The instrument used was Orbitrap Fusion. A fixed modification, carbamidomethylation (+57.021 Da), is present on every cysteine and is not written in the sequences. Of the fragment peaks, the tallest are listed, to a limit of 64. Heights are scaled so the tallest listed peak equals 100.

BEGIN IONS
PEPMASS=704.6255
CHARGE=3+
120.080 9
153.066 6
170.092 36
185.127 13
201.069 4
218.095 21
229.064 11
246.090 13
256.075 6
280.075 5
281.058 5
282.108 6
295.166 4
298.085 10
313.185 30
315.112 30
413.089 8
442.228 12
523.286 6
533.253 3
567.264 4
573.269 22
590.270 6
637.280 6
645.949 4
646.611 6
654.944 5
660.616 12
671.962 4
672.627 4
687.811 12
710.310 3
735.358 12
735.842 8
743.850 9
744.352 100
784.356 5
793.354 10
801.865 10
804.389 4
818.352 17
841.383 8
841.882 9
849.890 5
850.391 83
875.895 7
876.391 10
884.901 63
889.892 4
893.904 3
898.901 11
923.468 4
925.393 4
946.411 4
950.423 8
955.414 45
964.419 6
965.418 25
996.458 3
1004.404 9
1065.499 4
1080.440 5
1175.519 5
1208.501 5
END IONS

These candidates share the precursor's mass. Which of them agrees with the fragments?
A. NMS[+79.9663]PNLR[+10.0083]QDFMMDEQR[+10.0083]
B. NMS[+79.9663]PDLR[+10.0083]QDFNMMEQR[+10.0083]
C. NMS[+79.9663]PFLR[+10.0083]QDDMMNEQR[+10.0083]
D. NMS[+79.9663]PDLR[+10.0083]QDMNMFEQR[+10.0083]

B. For the b and y ions, the match counts are 7 for A, 14 for B, 9 for C and 12 for D.

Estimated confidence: 0.99
Peaks accounted for:
y11++	744.35
y13++	850.39
y14-H3PO4++	884.90
y2+	313.19
b3-H3PO4+	315.11
y7+	965.42
y4+	573.27
a2+	218.10
y6+	818.35
y1+	185.13
b2+	246.09
y3+	442.23
internal-PDLR[+10.0083]QD	735.36
y10++	687.81
b2-NH3+	229.06
y12++	801.87
y12-NH3++	793.35
y13-NH3++	841.88
immonium F	120.08
y15-H3PO4++	950.42
y13-H2O++	841.38
y11-NH3++	735.84
b3+	413.09
internal-DLR[+10.0083]Q	523.29
y9+	1208.50
y8+	1080.44
y13+++	567.26
precursor-H3PO4+++	671.96